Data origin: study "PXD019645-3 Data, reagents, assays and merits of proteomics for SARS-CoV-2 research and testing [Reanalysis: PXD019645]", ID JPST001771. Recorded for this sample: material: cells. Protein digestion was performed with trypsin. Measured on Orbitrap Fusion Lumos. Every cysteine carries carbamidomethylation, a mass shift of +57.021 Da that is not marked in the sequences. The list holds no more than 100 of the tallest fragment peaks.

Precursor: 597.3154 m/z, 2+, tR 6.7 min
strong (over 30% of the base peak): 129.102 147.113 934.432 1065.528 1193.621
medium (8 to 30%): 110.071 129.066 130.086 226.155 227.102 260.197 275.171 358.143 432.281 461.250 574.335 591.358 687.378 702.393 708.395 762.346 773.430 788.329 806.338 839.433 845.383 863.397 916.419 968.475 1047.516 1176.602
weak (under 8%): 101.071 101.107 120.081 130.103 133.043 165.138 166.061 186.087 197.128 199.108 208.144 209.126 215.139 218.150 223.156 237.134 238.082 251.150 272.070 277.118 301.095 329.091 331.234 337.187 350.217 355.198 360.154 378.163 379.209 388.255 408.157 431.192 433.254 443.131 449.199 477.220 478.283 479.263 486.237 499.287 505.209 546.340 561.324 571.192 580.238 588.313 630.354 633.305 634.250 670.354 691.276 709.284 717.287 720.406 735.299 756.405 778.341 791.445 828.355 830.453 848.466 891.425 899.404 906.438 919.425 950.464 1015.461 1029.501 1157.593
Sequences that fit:
#1 KPEMFETAIK	confident
Modified residues: none | Share of listed intensity explained: 62% | Measured neutral mass: 1192.616 Da | Residues whose order the peaks leave open: none
Peak identities:
101.107 a1
120.081 F immonium
129.102 y1-18
130.086 y1-17
147.113 y1
199.108 int PE-28
208.144 b2-18
209.126 b2-17
226.155 b2
227.102 int PE
260.197 y2
277.118 int FE
331.234 y3
337.187 b3-18
355.198 b3
358.143 int PEM
360.154 int FET-18
378.163 int FET
408.157 int EMF
432.281 y4
449.199 int FETA
486.237 b4
505.209 int PEMF
561.324 y5
588.313 prec-18^2
633.305 b5
634.250 int PEMFE
708.395 y6
735.299 int PEMFET
762.346 b6
839.433 y7
845.383 b7-18
863.397 b7
906.438 a8
916.419 b8-18
934.432 b8
950.464 y8-18
968.475 y8
1029.501 b9-18
1047.516 b9
1065.528 y9
1193.621 prec